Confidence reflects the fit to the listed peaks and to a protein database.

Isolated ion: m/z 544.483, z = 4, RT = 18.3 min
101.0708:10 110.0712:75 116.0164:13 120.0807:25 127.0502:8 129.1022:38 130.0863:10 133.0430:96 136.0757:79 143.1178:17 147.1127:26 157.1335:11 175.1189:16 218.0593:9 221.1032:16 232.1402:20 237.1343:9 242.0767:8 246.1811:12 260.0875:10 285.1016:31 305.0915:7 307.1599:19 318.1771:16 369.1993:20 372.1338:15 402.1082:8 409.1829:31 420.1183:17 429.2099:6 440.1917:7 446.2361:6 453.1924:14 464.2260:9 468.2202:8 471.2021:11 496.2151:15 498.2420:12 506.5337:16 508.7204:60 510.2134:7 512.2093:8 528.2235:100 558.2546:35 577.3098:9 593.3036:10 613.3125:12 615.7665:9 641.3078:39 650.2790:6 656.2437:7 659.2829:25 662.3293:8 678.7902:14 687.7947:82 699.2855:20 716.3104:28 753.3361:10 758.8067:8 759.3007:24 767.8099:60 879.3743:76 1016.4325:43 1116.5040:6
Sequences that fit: {"M(ox)HSVGIC(cam)GSDVHYW(diox)EHGR": "probable, 85%"}
Chemical formula: C91H131N29O30S2
Matched intensity: 77%
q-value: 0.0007
Protein match: Sorbitol dehydrogenase (Sord, Q64442)
Protein's organism: Mus musculus
Order taken from the database: M1-H2
Identified fragments:
101.0708 10 none
110.0712 75 Imm-H
116.0164 13 none
120.0807 25 none
127.0502 8 none
129.1022 38 none
130.0863 10 none
133.0430 96 Imm-C(cam)
136.0757 79 Imm-Y
143.1178 17 none
147.1127 26 none
157.1335 11 none
175.1189 16 y_1
218.0593 9 int C(cam)G
221.1032 16 b_2-64
232.1402 20 y_2
237.1343 9 int VH
242.0767 8 int GSD-18
246.1811 12 none
260.0875 10 int GSD
285.1016 31 b_2
305.0915 7 int C(cam)GS
307.1599 19 none
318.1771 16 none
369.1993 20 y_3
372.1338 15 b_3
402.1082 8 none
409.1829 31 none
420.1183 17 int C(cam)GSD
429.2099 6 none
440.1917 7 y_6^2
446.2361 6 none
453.1924 14 b_4-18
464.2260 9 b_5-64
468.2202 8 none
471.2021 11 b_4
496.2151 15 none
498.2420 12 y_4
506.5337 16 none
508.7204 60 y_7^2
510.2134 7 b_5-18
512.2093 8 y_12^3
528.2235 100 b_5
558.2546 35 y_8^2
577.3098 9 b_6-64
593.3036 10 none
613.3125 12 a_6
615.7665 9 y_9^2
641.3078 39 b_6
650.2790 6 y_10-18^2
656.2437 7 none
659.2829 25 y_10^2
662.3293 8 none
678.7902 14 y_11-18^2
687.7947 82 y_11^2
699.2855 20 y_5-17
716.3104 28 y_5
753.3361 10 none
758.8067 8 y_12-18^2
759.3007 24 y_12-17^2
767.8099 60 y_12^2
879.3743 76 y_6
1016.4325 43 y_7
1116.5040 6 none

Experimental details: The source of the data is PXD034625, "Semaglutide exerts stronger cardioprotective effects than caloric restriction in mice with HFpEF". Organism of origin: Mus musculus. Sample conditions: material: blood plasma. Protein cleavage by trypsin. Fragmentation method: HCD.